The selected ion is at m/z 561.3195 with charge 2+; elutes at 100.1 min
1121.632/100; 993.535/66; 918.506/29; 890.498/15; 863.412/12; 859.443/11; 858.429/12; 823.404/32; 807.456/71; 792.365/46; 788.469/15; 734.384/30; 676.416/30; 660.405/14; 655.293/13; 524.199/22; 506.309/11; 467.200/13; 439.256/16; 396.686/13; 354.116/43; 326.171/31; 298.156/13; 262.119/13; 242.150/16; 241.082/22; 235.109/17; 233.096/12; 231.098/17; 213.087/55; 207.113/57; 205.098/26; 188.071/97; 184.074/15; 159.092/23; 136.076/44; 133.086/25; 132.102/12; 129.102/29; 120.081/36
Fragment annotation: 120.08 is F immonium, 132.10 is y(1)+, 159.09 is W immonium, 242.15 is GIA internal, 298.16 is b(2)-NH3+, 506.31 is y(4)+, 676.42 is y(6)+, 807.46 is y(7)+, 993.54 is y(8)+, 1121.63 is precursor+
Peptide matches:
  KWMGIAFRI	very strong, 99%
Modifications: none; Monoisotopic mass: 1120.6216 Da; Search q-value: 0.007; Protein: Heterogeneous nuclear ribonucleoprotein U-like protein 1 (HNRNPUL1, Q9BUJ2); Species: Homo sapiens; Measured neutral mass: 1120.624 Da

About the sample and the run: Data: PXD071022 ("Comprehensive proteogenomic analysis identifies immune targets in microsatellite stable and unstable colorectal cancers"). Derived from Homo sapiens. Experimental condition: material: primary tumor tissue (sigmoid colon); clinical group: colon adenocarcinoma; extract: HLA class I peptides (W6/32 immunoprecipitation). Keep in mind that nobody digested this sample with a protease before measuring it. Instrument = Orbitrap Ascend.